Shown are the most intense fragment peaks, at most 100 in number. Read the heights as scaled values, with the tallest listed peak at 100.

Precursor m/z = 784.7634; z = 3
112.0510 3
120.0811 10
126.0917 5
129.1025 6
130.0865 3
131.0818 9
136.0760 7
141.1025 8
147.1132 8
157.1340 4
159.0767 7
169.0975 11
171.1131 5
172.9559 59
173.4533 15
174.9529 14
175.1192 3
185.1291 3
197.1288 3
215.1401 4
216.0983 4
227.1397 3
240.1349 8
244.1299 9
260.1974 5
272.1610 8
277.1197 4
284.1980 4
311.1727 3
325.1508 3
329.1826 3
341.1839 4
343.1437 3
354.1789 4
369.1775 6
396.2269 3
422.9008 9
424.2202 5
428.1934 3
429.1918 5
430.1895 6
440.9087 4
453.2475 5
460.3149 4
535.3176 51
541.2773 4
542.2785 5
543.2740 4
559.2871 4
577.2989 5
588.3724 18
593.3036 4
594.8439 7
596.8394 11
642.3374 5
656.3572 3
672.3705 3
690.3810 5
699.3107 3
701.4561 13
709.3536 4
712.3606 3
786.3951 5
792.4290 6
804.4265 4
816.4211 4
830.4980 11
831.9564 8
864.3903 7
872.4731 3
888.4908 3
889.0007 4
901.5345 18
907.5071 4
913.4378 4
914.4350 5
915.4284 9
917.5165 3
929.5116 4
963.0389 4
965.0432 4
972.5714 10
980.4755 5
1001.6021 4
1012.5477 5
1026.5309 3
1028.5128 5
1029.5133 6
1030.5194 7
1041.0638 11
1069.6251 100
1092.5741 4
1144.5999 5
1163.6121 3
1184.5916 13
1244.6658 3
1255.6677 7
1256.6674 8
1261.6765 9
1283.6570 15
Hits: no confident match
Measured neutral mass: 2351.268 Da

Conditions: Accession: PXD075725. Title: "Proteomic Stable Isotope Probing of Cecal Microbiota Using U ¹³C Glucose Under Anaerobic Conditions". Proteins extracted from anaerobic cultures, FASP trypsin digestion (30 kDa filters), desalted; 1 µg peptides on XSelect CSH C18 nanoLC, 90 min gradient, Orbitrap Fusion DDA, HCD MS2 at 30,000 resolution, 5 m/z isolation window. Sample conditions: organism: mouse cecal microbiota; treatment: 100% U-13C glucose labelling; medium: deoxygenated M9 medium with 0.3 g/L sodium thioglycolate; setting: anaerobic incubation. Proteins were cut into peptides with trypsin. Setup: Orbitrap Fusion Lumos, HCD.